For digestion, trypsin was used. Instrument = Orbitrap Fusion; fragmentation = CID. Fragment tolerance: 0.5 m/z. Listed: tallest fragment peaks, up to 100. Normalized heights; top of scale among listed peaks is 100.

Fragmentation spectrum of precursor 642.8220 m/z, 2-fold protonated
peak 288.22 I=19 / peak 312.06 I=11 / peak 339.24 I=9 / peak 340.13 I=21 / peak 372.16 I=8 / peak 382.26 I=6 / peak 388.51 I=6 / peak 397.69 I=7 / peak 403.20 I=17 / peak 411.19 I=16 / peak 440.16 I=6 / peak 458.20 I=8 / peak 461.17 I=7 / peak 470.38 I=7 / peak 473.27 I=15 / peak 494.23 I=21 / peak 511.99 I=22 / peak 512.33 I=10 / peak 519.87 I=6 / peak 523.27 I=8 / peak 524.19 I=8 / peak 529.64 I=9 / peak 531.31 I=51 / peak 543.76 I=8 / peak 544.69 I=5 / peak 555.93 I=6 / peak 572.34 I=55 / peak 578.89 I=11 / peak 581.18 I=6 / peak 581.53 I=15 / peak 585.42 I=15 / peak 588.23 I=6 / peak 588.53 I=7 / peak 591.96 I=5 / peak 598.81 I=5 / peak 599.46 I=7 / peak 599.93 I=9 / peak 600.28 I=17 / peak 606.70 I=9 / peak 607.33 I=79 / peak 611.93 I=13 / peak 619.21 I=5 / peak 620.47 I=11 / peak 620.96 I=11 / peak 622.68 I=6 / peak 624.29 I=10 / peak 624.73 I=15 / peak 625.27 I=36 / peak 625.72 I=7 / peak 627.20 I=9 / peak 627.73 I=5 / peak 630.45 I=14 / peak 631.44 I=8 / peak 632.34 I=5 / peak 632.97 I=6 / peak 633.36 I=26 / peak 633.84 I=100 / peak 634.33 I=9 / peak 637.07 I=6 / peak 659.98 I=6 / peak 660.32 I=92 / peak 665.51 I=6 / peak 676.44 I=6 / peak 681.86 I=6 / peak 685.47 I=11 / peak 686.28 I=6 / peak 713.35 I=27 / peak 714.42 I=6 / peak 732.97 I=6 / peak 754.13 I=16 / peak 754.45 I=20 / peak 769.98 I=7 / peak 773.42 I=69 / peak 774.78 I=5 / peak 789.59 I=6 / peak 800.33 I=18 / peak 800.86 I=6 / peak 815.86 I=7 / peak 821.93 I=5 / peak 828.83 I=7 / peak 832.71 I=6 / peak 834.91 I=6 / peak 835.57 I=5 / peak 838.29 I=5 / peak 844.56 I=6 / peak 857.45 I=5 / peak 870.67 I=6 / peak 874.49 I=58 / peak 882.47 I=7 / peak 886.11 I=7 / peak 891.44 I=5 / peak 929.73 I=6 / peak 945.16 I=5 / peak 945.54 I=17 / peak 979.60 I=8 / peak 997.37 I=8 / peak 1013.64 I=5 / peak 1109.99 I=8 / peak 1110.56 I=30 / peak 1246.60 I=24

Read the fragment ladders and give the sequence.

In neutral form, the 2+ precursor at m/z 642.8220 has a mass of 1283.629 Da.

y series | from C-terminus | start H2O + H+ (19.018):
y2 288.22: +269.20 = possibly L/I + R
y3 403.20: +114.98 = D
y4 531.31: +128.11 = K/Q
y5 660.32: +129.01 = E
y6 773.42: +113.10 = L/I
y7 874.49: +101.07 = T
y8 945.54: +71.05 = A
From the final y ion to the whole peptide (MH+): 339.10 = unidentified residues

Starting from a proton (1.007), the b series reads from the N-terminus:
b ion 340.13: +339.12 = unidentified residues
b ion 411.19: +71.06 = A
b ion 512.33: +101.14 = T
b ion 625.27: +112.94 = L/I
b ion 754.45: +129.18 = E
b ion 882.47: +128.02 = K/Q
b ion 997.37: +114.90 = D
b ion 1110.56: +113.19 = L/I
From the end of the b ladder to the whole peptide (MH+, less water): 156.07 = R

From these steps alone: [339.12 Da]ATLE(K/Q)DLR. Mass does not tell L from I, so L stands for either.

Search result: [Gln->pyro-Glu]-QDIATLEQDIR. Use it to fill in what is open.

339.12 = [Gln->pyro-Glu]-QDI (calculated 339.143)
Its calculated mass is 1283.636 Da, and the precursor gives 1283.629.

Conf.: firm, 99%
Annotation:
m/z 288.22: y2
m/z 340.13: b3
m/z 403.20: y3
m/z 411.19: b4
m/z 473.27: y8++
m/z 494.23: b5-H2O
m/z 512.33: b5
m/z 531.31: y4
m/z 607.33: b6-H2O
m/z 625.27: b6
m/z 633.84: prec-H2O++
m/z 660.32: y5
m/z 754.45: b7
m/z 773.42: y6
m/z 857.45: y7-NH3
m/z 874.49: y7
m/z 882.47: b8
m/z 945.54: y8
m/z 997.37: b9
m/z 1110.56: b10